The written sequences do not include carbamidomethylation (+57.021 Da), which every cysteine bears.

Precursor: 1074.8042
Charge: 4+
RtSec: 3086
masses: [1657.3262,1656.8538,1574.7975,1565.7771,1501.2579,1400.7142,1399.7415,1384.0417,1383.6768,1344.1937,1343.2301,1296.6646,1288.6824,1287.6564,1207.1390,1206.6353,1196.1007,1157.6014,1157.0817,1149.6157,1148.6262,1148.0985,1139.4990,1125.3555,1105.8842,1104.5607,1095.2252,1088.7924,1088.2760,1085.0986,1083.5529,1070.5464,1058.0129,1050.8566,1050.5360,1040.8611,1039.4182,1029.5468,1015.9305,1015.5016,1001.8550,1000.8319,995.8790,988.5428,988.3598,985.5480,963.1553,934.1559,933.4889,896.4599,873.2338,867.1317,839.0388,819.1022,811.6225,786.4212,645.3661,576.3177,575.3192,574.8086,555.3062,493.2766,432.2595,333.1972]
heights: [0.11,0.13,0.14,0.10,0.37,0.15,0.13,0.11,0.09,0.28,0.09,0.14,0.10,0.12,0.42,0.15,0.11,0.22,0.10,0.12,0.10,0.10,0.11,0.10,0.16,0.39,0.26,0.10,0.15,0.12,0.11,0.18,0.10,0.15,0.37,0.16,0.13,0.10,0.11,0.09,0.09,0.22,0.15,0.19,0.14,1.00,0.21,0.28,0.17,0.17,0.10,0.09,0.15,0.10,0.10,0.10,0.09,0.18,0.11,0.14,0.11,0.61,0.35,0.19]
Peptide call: SAPSVTLFPPSKEELDTN(+0.98)KATVVCLISDFYPGSVNVVWK
Conf.: 0.30
Runners-up: SAPSVTLFPPSKEELDTNKATVVCLISDFYPGSVNVVWK with an M+1 precursor (confidence 0.15)
Deamidation and a 13C precursor both add about 1 Da.
Neutral mass: 4295.188 Da
Assignments under the best match: 333.1972 is y2, 432.2595 is y3, 493.2766 is y9²⁺, 574.8086 is y10²⁺, 645.3661 is y5, 985.5480 is y9, 1070.5464 is p-NH3⁴⁺, 1083.5529 is y19-NH3²⁺, 1104.5607 is b30³⁺, 1148.6262 is y10, 1157.6014 is b22²⁺, 1207.1390 is b23²⁺, 1384.0417 is b38³⁺, 1501.2579 is b28²⁺, 1565.7771 is b29-H2O²⁺, 1574.7975 is b29²⁺

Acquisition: Taxon: Ovis aries. Proteins were proteolysed with trypsin. The instrument used was timsTOF Pro.